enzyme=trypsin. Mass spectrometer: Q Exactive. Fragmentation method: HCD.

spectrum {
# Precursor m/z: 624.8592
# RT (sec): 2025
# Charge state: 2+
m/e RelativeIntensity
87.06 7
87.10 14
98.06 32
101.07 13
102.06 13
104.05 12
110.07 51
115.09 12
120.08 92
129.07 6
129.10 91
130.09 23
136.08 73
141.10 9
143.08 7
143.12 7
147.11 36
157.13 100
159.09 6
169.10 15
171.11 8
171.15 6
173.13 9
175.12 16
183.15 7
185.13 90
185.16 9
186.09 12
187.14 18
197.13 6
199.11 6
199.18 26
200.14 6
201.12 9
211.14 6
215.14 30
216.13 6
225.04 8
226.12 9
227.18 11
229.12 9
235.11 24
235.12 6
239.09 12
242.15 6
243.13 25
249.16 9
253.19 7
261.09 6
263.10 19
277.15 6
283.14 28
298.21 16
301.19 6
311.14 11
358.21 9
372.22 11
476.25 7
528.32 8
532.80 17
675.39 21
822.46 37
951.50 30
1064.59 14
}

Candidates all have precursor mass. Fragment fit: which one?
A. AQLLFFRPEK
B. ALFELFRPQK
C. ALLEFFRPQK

C. Matched fragment ions of the b and y series: 1 for A, 7 for B and 11 for C.

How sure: firm, 99%
Annotated peaks: 157.13: a2, 120.08: F immonium, 129.10: y1-H2O, 185.13: b2, 822.46: y6, 147.11: y1, 951.50: y7, 130.09: y1-NH3, 675.39: y5, 532.80: y8²⁺, 298.21: b3, 1064.59: y8, 101.07: Q immonium, 102.06: E immonium, 372.22: y3, 528.32: y4, 476.25: y7²⁺